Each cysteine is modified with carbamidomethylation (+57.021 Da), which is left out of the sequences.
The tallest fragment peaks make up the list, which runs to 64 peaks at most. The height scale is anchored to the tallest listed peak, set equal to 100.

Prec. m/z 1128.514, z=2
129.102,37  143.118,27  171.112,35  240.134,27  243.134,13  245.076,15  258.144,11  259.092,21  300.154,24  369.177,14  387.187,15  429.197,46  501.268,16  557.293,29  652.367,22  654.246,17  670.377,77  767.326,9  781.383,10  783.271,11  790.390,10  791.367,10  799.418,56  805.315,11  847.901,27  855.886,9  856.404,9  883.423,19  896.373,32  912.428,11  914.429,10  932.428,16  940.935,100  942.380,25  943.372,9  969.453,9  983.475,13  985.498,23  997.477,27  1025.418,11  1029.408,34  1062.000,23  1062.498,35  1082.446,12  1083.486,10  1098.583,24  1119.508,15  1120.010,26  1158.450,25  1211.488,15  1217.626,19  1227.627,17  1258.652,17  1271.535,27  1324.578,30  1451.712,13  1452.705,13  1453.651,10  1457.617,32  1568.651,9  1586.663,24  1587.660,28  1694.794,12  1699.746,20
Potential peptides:
- AVEEKIEWLESHQDADIED: confident, 99%
Mods: none
Backbone bonds with an ion: 17 of 18
Organism: Homo sapiens
Neutral mass: 2255.013 Da
Fragment ions: 143.12: a2 | 171.11: b2 | 240.13: internal EK-H2O | 243.13: internal IE | 245.08: y2-H2O | 258.14: internal EK | 259.09: internal EE | 300.15: b3 | 369.18: internal EEK-H2O | 387.19: internal EEK | 429.20: b4 | 557.29: b5 | 652.37: b6-H2O | 670.38: b6 | 781.38: b13-H2O++ | 790.39: b13++ | 799.42: b7 | 805.32: y7 | 847.90: b14++ | 883.42: b15++ | 914.43: y15++ | 932.43: b16-NH3++ | 940.94: b16++ | 942.38: y8 | 985.50: b8 | 997.48: b17++ | 1029.41: y9 | 1062.00: b18++ | 1062.50: b18++ isotope | 1098.58: b9 | 1119.51: precursor-H2O++ | 1120.01: precursor-NH3++ | 1158.45: y10 | 1227.63: b10 | 1271.54: y11 | 1451.71: b12 | 1452.71: b12 isotope | 1457.62: y12 | 1568.65: y13-H2O | 1586.66: y13 | 1587.66: y13 isotope | 1694.79: b14 | 1699.75: y14

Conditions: Material from Homo sapiens was analysed. Fragmented using HCD.